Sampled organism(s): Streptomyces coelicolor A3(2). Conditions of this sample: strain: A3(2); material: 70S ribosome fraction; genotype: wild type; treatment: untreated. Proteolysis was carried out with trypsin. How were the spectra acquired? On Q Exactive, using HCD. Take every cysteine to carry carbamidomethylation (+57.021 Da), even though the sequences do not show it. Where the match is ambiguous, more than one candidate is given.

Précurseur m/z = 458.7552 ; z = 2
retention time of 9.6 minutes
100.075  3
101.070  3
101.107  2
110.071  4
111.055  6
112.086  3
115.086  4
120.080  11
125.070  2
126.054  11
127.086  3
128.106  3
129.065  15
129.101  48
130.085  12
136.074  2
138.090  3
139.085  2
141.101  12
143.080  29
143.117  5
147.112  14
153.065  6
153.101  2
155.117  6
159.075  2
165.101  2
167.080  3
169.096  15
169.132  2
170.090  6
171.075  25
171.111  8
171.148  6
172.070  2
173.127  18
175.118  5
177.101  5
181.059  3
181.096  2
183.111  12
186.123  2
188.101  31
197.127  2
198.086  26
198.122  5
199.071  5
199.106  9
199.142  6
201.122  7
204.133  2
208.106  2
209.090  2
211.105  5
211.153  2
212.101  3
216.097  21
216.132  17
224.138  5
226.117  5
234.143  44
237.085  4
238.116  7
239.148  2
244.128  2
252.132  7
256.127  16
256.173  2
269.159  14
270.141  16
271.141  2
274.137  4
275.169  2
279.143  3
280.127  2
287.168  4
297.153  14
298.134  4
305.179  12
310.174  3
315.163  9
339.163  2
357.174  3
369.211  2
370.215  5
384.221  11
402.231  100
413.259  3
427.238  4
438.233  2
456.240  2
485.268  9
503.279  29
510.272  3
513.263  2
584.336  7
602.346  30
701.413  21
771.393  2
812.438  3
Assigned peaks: 147.11 y1, 234.14 y2, 305.18 y3, 402.23 y4, 503.28 y5, 602.35 y6, 701.41 y7, 216.10 b2, 315.16 b3, 129.10 y1-18, 130.09 y1-17, 216.13 y2-18, 384.22 y4-18, 485.27 y5-18, 584.34 y6-18, 198.09 b2-18, 199.07 b2-17, 297.15 b3-18, 298.13 b3-17, 188.10 a2, 287.17 a3, 141.10 internal-PA-28, 159.08 internal-AS, 169.10 internal-PA, 171.11 internal-TP-28, 171.15 internal-VV-28, 173.13 internal-TV-28, 181.10 internal-TP-18, 183.11 internal-TV-18, 199.11 internal-TP, 199.14 internal-VV, 201.12 internal-TV, 238.12 internal-PAS-18, 252.13 internal-TPA-18, 256.13 internal-PAS, 270.14 internal-TPA, 357.17 internal-TPAS, 369.21 internal-VTPA, 101.11 K immonium
Top hit: NTVVTPASK
Posterior probability: 99%
Formula: C39H69N11O14; Monoisotopic mass: 915.5025 Da; Mass error: -7.3 ppm; Matched intensity: 69%; Bonds covered: 7 of 8; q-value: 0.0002; Source protein: Large ribosomal subunit protein uL23 (rplW, Q9L0D8); Position in protein: 33-41; Organism: Streptomyces coelicolor; Observed mass: 915.496 Da; Residues whose order the peaks leave open: N1-T2